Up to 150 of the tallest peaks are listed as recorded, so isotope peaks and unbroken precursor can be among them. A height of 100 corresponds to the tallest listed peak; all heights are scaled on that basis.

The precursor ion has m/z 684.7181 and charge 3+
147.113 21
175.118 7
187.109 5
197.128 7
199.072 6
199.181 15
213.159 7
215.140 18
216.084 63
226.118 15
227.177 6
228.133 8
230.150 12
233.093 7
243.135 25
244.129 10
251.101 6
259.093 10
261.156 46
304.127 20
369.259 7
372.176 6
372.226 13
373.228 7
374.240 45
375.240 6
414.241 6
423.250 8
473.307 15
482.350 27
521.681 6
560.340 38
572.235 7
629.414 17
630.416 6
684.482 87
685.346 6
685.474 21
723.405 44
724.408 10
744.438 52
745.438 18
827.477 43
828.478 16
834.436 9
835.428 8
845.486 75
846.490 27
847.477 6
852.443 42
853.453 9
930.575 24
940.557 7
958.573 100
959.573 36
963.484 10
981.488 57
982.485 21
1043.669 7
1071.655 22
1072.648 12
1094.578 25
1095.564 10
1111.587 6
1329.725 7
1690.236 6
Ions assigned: 147.113 = y1, 187.109 = int(SV), 197.128 = int(TL-H2O), 199.181 = int(LL-CO), 213.159 = int(IV), 215.140 = int(TL), 227.177 = int(LL), 228.133 = int(LN), 233.093 = int(YS-H2O), 243.135 = int(LE), 244.129 = y2-NH3, 251.101 = int(YS), 259.093 = int(EE), 261.156 = y2, 369.259 = b3, 372.176 = int(LEE), 374.240 = y3, 375.240 = y3 iso1, 414.241 = b7-H2O++, 423.250 = b7++, 473.307 = y4, 482.350 = b4, 560.340 = y5, 629.414 = b5, 630.416 = b5 iso1, 723.405 = y6, 724.408 = y6 iso1, 744.438 = b6, 745.438 = b6 iso1, 827.477 = b7-H2O, 828.478 = b7-H2O iso1, 834.436 = y7-H2O, 835.428 = y7-NH3, 845.486 = b7, 846.490 = b7 iso1, 852.443 = y7, 853.453 = y7 iso1, 930.575 = a8, 940.557 = b8-H2O, 958.573 = b8, 959.573 = b8 iso1, 963.484 = y8-H2O, 981.488 = y8, 982.485 = y8 iso1, 1071.655 = b9, 1094.578 = y9, 1329.725 = b11
Likeliest peptide: RIVLFDTLLEEYSVLNK
Assignment confidence: very high
Mods: none | Chemical formula: C95H154N22O28 | Theoretical neutral mass: 2051.1303 Da | Precursor error: +1.1 ppm | Intensity explained: 77% | Backbone bonds with an ion: 14 of 16 | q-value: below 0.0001 | Protein: CAAX prenyl protease (ZMPSTE24, E1BMF2)

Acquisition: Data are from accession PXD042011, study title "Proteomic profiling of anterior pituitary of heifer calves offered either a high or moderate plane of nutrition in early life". Species: Bos taurus. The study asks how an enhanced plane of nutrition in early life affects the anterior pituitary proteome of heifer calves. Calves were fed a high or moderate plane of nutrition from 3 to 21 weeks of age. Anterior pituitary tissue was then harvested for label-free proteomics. Recorded for this sample: material: anterior pituitary; treatment: high plane of nutrition; time: 21 weeks of age. For digestion, trypsin was used. Instrument: Q Exactive HF (fragmentation by HCD).